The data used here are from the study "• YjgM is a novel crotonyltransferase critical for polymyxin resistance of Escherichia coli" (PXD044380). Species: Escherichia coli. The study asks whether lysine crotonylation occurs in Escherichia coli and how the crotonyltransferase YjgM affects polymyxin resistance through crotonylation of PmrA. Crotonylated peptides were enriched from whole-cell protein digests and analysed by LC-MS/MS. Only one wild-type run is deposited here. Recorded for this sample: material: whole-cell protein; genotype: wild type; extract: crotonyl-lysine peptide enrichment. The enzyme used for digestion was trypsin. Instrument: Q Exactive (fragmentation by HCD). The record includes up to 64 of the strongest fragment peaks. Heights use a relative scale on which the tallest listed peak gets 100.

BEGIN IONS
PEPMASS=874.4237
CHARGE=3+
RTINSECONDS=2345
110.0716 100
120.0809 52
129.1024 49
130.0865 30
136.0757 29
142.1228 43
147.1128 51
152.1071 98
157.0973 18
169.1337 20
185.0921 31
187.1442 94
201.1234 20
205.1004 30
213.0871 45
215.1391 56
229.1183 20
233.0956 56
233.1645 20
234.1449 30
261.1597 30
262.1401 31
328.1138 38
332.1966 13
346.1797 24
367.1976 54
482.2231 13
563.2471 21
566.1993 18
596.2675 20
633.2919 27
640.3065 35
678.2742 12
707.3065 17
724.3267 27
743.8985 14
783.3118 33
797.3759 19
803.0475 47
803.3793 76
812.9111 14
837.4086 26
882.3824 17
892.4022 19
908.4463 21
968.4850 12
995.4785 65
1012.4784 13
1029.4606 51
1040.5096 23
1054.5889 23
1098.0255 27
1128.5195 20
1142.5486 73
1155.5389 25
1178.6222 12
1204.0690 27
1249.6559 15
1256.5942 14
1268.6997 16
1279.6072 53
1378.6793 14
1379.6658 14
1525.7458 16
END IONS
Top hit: ITPDDGSK[Crotonyl]DVFVHFSAIQNDGYK 0.90
Modifications: crotonylation on K8
Calculated mass: 2620.2445 Da
Backbone bonds with an ion: 18 of 22
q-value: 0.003
Protein: Cold shock protein CspA (cspA, P0A9Y1)
Residues: 21-43
Taxon: Escherichia coli
Neutral mass: 2620.249 Da
Residues whose order the peaks leave open: I1-T2, G6-S7, K8-D9, G21-Y22
Annotation: imm H 110.07, a2 187.14, y21^3+ iso1 803.38, y10 1142.55, y9 995.48, b2 215.14, y3 367.20, y11 1279.61, imm F 120.08, y1 147.11, y1-H2O 129.10, y21^3+ 803.05, int PD 213.09, int PDD 328.11, y11^2+ 640.31, int PD-CO 185.09, y1-NH3 130.09, imm Y 136.08, y21^2+ 1204.07, y6 724.33, y19^2+ 1098.03, y7 837.41, y20^2+ 1155.54, y18^2+ 1040.51, y8 908.45, y5 596.27, y6-NH3 707.31, y13 1525.75, y12 1378.68, y14^2+ 812.91, y4 482.22, y16^2+ 968.49